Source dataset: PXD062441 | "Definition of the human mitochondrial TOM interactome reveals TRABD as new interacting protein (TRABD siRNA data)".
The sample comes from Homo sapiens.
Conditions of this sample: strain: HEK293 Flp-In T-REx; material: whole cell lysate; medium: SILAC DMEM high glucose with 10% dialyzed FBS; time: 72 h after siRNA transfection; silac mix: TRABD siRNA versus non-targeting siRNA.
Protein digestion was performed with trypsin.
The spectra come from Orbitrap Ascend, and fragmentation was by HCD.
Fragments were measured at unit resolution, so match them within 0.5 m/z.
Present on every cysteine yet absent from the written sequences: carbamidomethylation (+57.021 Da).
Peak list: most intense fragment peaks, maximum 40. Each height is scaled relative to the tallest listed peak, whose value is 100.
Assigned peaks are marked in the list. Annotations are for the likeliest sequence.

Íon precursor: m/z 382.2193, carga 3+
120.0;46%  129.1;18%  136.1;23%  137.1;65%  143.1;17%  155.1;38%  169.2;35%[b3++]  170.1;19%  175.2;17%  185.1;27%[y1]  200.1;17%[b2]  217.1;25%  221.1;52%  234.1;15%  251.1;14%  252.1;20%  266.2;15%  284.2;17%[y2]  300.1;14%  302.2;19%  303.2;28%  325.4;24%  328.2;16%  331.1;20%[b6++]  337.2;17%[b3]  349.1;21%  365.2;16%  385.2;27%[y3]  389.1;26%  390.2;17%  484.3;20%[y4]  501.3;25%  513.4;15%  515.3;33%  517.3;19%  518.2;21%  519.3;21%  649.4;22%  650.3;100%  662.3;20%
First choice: AQHPNIVTVR[+10.0083], 99%
Mods: a heavy SILAC label on R10
Calculated monoisotopic mass: 1143.6388 Da
Mass error: -2.4 ppm
Measured neutral mass: 1143.636 Da